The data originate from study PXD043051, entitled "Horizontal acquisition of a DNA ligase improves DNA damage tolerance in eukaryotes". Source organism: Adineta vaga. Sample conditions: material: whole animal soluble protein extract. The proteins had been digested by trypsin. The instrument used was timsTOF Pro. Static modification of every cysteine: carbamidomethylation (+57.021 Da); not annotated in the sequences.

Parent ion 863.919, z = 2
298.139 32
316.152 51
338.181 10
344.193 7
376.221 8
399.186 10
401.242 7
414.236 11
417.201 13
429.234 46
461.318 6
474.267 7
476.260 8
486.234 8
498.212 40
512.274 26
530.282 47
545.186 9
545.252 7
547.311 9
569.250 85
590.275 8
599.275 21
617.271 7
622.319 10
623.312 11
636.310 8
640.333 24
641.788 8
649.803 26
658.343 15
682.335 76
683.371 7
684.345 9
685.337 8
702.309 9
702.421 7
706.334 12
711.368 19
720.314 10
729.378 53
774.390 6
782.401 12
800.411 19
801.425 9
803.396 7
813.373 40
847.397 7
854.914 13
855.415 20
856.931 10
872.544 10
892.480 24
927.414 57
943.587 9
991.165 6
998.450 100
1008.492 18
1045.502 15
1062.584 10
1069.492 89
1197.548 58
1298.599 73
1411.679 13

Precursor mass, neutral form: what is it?
Neutral mass: 1725.823 Da; formula: (m/z − 1.00728) × 2.

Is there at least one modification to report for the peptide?
Negative.

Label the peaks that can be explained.
ion	m/z
y2	338.181
y3	498.212
y4	569.250
y5	682.335
y6	813.373
y7	927.414
y8	998.450
y9	1069.492
y10	1197.548
y10++	599.275
y11	1298.599
y11++	649.803
y12	1411.679
b3	316.152
b4	429.234
b5	530.282
b6	658.343
b7	729.378
b8	800.411
b10	1045.502
b3-H2O	298.139
b5-H2O	512.274
b6-H2O	640.333
b7-H2O	711.368
b8-H2O	782.401
a4	401.242
precursor-H2O++	854.914
int ITQA	414.236
precursor-H2O++ isotope	855.415

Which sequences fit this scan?
DSIITQAANMLACYR
Probability: 99%
Alternative assignments: nothing close